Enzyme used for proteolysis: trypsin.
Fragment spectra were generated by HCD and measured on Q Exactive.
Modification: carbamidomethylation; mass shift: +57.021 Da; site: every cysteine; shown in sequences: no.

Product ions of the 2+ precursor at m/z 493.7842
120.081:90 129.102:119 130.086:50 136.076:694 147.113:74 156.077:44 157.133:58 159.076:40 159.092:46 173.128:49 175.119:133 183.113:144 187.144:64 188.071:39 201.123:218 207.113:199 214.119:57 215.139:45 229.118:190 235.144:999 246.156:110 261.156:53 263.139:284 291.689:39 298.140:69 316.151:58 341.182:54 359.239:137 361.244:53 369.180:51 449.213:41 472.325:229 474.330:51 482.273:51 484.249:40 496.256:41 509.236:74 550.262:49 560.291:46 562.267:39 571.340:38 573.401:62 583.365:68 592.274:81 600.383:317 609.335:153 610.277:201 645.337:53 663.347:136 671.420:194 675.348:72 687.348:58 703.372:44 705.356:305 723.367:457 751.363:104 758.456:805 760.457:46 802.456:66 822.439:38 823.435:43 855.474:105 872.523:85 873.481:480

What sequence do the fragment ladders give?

With m/z 493.7842 and charge 2+, the precursor has a neutral mass of 985.554 Da.

Start at 19.018 (water plus a proton) and follow the y series from the C-terminus:
y1 175.119: +156.101 = R
y2 246.156: +71.037 = A
y3 359.239: +113.083 = L/I
y4 472.325: +113.086 = L/I
y5 600.383: +128.058 = Q
y6 671.420: +71.037 = A
y7 758.456: +87.036 = S
y8 873.481: +115.025 = D
The gap from the last y ion to the whole peptide (MH+) is 113.08, which corresponds to L/I

b ions: N-terminus first, starting mass one proton (1.007):
b2 229.118: +228.111 = a gap consistent with D + L/I, or E + V, or M + P
b3 316.151: +87.033 = S

Spectrum assigned to LDSAQILAR (calc. 985.556 Da). The masses do not tell L from I, so that choice is not read from the ladders.

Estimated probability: 99%
Fragment assignments: 175.119 y1+ | 201.123 a2+ | 229.118 b2+ | 246.156 y2+ | 298.140 b3-H2O+ | 316.151 b3+ | 359.239 y3+ | 369.180 b4-H2O+ | 472.325 y4+ | 600.383 y5+ | 671.420 y6+ | 758.456 y7+ | 855.474 y8-H2O+ | 873.481 y8+